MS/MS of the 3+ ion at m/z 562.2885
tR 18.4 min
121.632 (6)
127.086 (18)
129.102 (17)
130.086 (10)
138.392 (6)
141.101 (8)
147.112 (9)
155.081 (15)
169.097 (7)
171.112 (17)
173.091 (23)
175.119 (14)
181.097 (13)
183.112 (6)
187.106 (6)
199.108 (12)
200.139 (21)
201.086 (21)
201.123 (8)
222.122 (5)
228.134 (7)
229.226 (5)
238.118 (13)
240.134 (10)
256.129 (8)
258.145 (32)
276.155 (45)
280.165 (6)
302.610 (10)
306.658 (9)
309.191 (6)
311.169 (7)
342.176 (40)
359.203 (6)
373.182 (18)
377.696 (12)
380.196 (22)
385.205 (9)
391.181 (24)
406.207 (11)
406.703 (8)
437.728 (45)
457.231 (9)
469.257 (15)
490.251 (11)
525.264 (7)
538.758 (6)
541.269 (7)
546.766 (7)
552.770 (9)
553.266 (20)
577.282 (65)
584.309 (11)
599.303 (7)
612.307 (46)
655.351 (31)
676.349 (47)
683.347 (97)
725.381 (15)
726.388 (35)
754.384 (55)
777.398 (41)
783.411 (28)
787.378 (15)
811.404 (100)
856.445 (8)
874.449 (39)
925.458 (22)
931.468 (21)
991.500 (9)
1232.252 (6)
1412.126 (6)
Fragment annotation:
127.086: int. GP-CO
129.102: y_1-H2O
130.086: y_1-NH3
141.101: int. PA-CO
147.112: y_1
155.081: int. GP
169.097: int. PA
171.112: int. PT-CO
181.097: int. PT-H2O
183.112: int. TV-H2O
187.106: int. VS
199.108: int. PT
201.123: int. TV
238.118: int. GPT-H2O
240.134: int. PAA
256.129: int. GPT
258.145: y_2-H2O
276.155: y_2
306.658: b_6^2
311.169: int. PAAA
342.176: b_7^2
373.182: b_3
377.696: b_8^2
380.196: y_7-H2O^2
385.205: int. PTVS
391.181: y_3
406.207: b_9^2
437.728: y_8^2
457.231: y_9-H2O^2
490.251: y_4
541.269: b_5
577.282: y_5
599.303: y_13-H2O^2
612.307: b_6
655.351: a_7
676.349: y_6
683.347: b_7
726.388: a_8
754.384: b_8
777.398: y_7
783.411: a_9
811.404: b_9
856.445: y_8-H2O
874.449: y_8
931.468: y_9
991.500: b_11-H2O
Proposed peptide: SERPAAAAGPTVSVDEK
Confidence: 0.99
Modifications: none
Calculated mass: 1683.8428 Da
Intensity explained: 80%
Species: Aspergillus brasiliensis

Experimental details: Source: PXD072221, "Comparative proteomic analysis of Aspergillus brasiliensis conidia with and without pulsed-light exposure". The analysed material came from Aspergillus brasiliensis CBS 101740. The digestion used trypsin. Acquisition was done on Q Exactive HF.